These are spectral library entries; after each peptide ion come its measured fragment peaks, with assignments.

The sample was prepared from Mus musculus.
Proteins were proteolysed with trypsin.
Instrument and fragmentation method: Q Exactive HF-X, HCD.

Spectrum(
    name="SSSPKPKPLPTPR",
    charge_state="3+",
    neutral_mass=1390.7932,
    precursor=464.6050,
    msms=[(110.072, 74), (129.066, 117), (129.102, 379), (147.076, 224, "a2"), (147.112, 71), (157.061, 118, "b2-18"), (175.071, 189, "b2"), (175.119, 92, "y1"), (183.149, 125, "internal PL-28"), (211.143, 64, "internal PL"), (223.064, 67), (226.155, 467, "internal PK"), (235.639, 178, "y4(2+)"), (244.092, 137, "b3-18"), (255.145, 64, "y2-17"), (272.171, 79, "y2"), (313.184, 72), (331.222, 141), (343.015, 94), (359.027, 111), (360.029, 120), (361.026, 629), (426.244, 61), (431.087, 456), (447.118, 68), (447.774, 78), (452.261, 117, "y4-18"), (453.285, 62, "y8(2+)"), (470.272, 999, "y4"), (517.330, 62, "y9(2+)"), (564.382, 58), (565.856, 144, "y10(2+)"), (583.357, 77, "y5"), (609.375, 132, "y11(2+)"), (652.889, 58, "y12(2+)"), (661.438, 175, "internal PKPKPL"), (680.408, 266, "y6"), (712.399, 74, "b7"), (748.472, 95), (905.553, 216, "y8")]
)
ID confidence: secure, 99%

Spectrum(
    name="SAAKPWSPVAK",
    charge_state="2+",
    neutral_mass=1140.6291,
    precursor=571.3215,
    msms=[(84.045, 45), (84.081, 377, "K-17 immonium"), (86.097, 278), (102.055, 39), (110.072, 206), (129.102, 999, "y1-18"), (130.087, 147, "y1-17"), (147.113, 231, "y1"), (155.081, 52), (159.076, 43, "b2"), (159.092, 42, "W immonium"), (186.088, 162), (186.124, 106), (200.140, 116, "y2-18"), (216.577, 38), (218.150, 136, "y2"), (226.119, 92), (257.125, 181), (258.148, 42), (276.157, 58), (283.140, 84), (283.177, 90), (311.137, 44), (328.159, 53), (412.222, 66), (414.270, 47, "y4"), (527.245, 77), (529.273, 129), (541.282, 42), (560.304, 41), (630.320, 134), (632.812, 97), (683.758, 43), (699.291, 42), (719.302, 52), (743.402, 109), (784.436, 136, "y7"), (814.442, 121), (826.406, 58), (885.476, 73)]
)
ID confidence: secure, 99%

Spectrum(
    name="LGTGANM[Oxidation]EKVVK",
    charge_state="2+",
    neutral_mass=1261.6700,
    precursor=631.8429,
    msms=[(129.102, 999, "y1-18"), (130.087, 321, "y1-17"), (143.118, 137, "a2"), (147.113, 651, "y1"), (171.113, 159, "b2"), (175.119, 348), (239.113, 119), (246.181, 235, "y2"), (361.228, 223), (363.187, 128), (462.268, 133), (462.767, 194), (496.266, 149, "y9(2+)"), (514.789, 131, "y10-64(2+)"), (518.782, 102), (546.790, 249, "y10(2+)"), (572.066, 152), (575.300, 224, "y11(2+)"), (578.066, 121), (578.321, 254), (582.562, 182), (582.828, 175), (588.642, 186), (598.318, 515), (598.653, 211), (598.979, 125), (599.847, 217, "p-64(2+)"), (602.565, 142), (602.812, 112), (614.330, 133), (622.832, 228, "p-18(2+)"), (625.660, 150), (625.985, 106), (809.916, 148), (823.914, 135), (844.380, 104), (845.391, 177), (863.459, 114, "y7"), (875.414, 123), (991.509, 113)]
)
ID confidence: secure, 99%